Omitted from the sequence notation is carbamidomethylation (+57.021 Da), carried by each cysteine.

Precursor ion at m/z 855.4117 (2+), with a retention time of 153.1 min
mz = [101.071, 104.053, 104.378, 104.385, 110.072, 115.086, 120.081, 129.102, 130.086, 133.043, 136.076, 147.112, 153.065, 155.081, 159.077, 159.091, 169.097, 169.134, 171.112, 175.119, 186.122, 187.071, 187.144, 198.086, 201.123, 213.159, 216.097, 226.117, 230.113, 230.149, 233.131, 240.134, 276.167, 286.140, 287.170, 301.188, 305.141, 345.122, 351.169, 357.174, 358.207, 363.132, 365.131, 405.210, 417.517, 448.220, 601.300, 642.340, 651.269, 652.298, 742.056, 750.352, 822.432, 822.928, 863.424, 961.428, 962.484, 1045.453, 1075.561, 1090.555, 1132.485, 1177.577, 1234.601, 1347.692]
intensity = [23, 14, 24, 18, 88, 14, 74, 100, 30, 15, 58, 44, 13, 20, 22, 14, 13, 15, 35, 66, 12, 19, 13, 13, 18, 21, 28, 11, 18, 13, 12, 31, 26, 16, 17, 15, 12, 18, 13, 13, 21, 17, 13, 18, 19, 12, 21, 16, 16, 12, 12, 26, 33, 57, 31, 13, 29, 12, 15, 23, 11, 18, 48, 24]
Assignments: y1 = 175.119; y2 = 276.167; y3 = 405.210; y5 = 651.269; y6 = 750.352; y7 = 863.424; y8 = 962.484; y10 = 1090.555; y11 = 1177.577; y12 = 1234.601; y13 = 1347.692; b3 = 216.097; b4 = 363.132; b3-H2O = 198.086; b4-H2O = 345.122; a2 = 101.071; imm(M) = 104.053
Proposed peptides:
* AGSM[Oxidation]LGSGAVIVMDETR [0.99]
Modified residues: oxidation on M4
Molecular formula: C69H120N20O26S2
Error: -2.1 ppm
Intensity explained: 28%
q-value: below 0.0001
Source protein: NADH-quinone oxidoreductase subunit F (nuoF, A0ABR4RLX1)
Species: Bordetella bronchiseptica

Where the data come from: The sample was prepared from Bordetella bronchiseptica. Sample details: material: cells; medium: Stainer-Scholte medium. Proteins were digested with trypsin. The measurements were made on Q Exactive.